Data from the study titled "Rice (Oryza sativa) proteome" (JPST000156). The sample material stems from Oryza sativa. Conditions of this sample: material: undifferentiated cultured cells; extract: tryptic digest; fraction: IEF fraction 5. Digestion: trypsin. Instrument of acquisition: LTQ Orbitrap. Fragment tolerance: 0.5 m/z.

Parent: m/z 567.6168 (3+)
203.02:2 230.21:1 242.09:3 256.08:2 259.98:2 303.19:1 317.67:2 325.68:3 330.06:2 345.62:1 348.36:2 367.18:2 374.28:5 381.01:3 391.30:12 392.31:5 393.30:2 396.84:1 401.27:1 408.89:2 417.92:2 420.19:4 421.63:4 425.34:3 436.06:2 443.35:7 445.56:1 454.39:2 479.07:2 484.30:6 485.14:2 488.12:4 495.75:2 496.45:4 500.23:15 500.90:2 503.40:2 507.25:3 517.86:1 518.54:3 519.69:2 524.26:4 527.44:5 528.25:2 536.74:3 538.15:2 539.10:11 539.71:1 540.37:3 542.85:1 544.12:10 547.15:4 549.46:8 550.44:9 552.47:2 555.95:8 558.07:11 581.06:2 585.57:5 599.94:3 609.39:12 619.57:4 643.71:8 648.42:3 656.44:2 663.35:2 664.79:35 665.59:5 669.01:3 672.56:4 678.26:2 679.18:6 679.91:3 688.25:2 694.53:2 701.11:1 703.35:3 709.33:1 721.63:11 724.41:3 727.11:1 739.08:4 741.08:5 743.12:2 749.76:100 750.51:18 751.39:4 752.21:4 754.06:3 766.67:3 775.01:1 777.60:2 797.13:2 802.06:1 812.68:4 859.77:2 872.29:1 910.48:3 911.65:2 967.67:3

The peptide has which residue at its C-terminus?
Residue: arginine (R).

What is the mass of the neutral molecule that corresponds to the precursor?
Neutral mass = 3 × (m/z − 1.00728) = 1699.829 Da.

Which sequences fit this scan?
AMGLC(+57.02)NSGESVVALHR 0.99

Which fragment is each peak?
b3 (259.98), y7^2 (391.30), y3 (425.34), y9^2 (484.30), y4 (496.45), y14^3 (500.23), y15^3 (544.12), y12^2 (664.79), y13^2 (721.63), y14^2 (749.76), y8 (910.48), y8 iso1 (911.65), y9 (967.67)

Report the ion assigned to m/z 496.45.
The identity of the m/z 496.45 peak is y4: the last 4 residues (ALHR), charge 1+.

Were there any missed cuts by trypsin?
No.

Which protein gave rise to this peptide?
Pyruvate kinase (Os01g0276700, A0A0N7KCR5), residues 482 to 497.

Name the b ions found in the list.
b3.